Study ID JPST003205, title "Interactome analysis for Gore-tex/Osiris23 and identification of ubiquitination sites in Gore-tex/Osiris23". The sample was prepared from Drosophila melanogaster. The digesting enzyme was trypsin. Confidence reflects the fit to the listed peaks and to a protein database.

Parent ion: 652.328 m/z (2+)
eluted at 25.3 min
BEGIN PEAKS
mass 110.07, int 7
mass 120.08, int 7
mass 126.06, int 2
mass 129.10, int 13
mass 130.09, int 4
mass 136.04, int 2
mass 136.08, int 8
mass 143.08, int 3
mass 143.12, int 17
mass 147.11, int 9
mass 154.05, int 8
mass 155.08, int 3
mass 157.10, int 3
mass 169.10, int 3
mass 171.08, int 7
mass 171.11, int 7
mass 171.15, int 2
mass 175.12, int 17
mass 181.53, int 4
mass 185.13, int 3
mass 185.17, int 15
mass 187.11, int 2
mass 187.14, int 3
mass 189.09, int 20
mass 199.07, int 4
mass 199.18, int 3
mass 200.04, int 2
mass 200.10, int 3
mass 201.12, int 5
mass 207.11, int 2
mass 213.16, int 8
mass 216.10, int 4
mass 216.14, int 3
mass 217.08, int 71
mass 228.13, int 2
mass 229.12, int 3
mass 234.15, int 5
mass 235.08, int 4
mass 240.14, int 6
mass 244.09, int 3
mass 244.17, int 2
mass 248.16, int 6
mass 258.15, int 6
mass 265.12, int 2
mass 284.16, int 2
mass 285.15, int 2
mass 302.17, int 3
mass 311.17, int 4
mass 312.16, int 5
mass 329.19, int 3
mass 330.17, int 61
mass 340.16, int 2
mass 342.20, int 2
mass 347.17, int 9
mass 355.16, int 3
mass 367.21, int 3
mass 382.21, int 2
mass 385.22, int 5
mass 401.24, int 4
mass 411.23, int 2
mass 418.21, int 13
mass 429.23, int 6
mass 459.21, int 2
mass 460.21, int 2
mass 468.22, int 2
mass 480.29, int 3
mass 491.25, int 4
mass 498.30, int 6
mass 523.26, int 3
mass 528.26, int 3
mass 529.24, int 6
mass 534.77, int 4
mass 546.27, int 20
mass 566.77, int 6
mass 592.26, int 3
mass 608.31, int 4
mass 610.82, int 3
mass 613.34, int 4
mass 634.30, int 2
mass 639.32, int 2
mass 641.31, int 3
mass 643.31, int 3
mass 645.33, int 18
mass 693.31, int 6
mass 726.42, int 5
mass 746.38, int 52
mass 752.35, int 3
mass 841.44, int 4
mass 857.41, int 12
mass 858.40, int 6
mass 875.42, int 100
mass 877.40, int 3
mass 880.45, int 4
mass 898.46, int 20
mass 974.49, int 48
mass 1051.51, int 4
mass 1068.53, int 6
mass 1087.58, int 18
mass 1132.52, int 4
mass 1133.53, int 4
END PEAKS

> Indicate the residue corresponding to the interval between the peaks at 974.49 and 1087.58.
The spacing comes out at 113.09. That corresponds to leucine or isoleucine (L/I), residue mass 113.08.

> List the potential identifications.
SELVETVQAGDR
Certainty: very strong
Alternatives: none

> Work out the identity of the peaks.
y8 (875.42), b2 (217.08), b3 (330.17), y7 (746.38), y9 (974.49), a2 (189.09), y5 (546.27), y10 (1087.58), y6 (645.33), y1 (175.12), int(LV-CO) (185.17), y4 (418.21), y8-H2O (857.41), y3 (347.17), int(LV) (213.16), b4 (429.23), y5-NH3 (529.24), y8-NH3 (858.40), b3-H2O (312.16), int(TV) (201.12), int(TVQ-H2O) (311.17), b2-H2O (199.07), a4 (401.24), b6-H2O (641.31), int(VE) (229.12), a3 (302.17), int(AGD) (244.09), int(QA) (200.10), int(TVQ) (329.19), y5-H2O (528.26), int(VQ) (228.13)

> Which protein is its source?
DNA replication licensing factor Mcm6 (Mcm6, Q9V461), residues 224 to 235.

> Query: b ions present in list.
b2, b3 and b4.